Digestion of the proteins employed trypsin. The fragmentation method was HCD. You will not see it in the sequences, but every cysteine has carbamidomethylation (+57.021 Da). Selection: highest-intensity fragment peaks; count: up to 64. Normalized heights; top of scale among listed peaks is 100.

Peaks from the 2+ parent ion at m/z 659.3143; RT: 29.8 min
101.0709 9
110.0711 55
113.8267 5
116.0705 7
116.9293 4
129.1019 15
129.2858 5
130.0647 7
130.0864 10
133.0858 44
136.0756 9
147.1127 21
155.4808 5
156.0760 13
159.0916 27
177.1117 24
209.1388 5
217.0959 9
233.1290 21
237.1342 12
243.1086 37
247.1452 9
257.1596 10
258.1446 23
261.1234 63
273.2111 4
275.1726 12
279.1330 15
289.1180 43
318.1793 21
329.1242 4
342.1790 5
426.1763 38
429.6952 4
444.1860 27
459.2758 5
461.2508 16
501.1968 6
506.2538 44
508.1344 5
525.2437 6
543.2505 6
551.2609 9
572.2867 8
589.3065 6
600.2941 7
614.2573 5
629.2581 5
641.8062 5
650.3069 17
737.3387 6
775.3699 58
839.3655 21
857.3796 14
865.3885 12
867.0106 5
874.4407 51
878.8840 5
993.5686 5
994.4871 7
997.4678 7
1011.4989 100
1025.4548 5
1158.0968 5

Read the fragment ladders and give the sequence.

The precursor at m/z 659.3143, charge 2+, has a neutral mass of 1316.614 Da.

Reading the y ions from the C-terminus, with water plus a proton (19.018) as the start:
y1 147.1127: +128.0949 = K
y2 275.1726: +128.0599 = Q
y3 461.2508: +186.0782 = W
y4 589.3065: +128.0557 = Q
y ion 775.3699: +186.0634 = a gap, perhaps W, or A + D, or E + G
y ion 874.4407: +99.0708 = V
y ion 1011.4989: +137.0582 = H
From: last y ion; to: whole peptide (MH+); difference: 306.12 = an unread stretch

Stepping through the b ions from the N-terminus, beginning from a proton (1.007):
b ion 444.1860: +443.1787 = an unread stretch
b ion 543.2505: +99.0645 = V
b ion 857.3796: +314.1291 = a gap, perhaps Q + W
Delta mass, final b ion to full peptide (MH+ minus water): 442.23 = an unread stretch

Result: [gap 306.12]HV[gap 186.0634]QWQK, incomplete where a mass is shown.

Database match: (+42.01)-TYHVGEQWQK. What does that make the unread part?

(+42.01)-TY accounts for the 306.12 gap (calc. 306.122).
GE accounts for the 186.0634 gap (calc. 186.064).
Peptide mass: 1316.615 Da (calculated).

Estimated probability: 99%
Fragment assignments:
147.11  y1
275.17  y2
461.25  y3
589.31  y4
775.37  y6
874.44  y7
1011.50  y8
506.25  y8++
444.19  b3
543.25  b4
857.38  b7
129.10  y1-H2O
130.09  y1-NH3
257.16  y2-H2O
258.14  y2-NH3
572.29  y4-NH3
994.49  y8-NH3
289.12  b2-H2O
426.18  b3-H2O
525.24  b4-H2O
839.37  b7-H2O
1025.45  b8-H2O
116.07  a1
279.13  a2
650.31  prec-H2O++
209.14  int(HV-CO)
237.13  int(HV)
101.07  immonium Q
110.07  immonium H
136.08  immonium Y
159.09  immonium W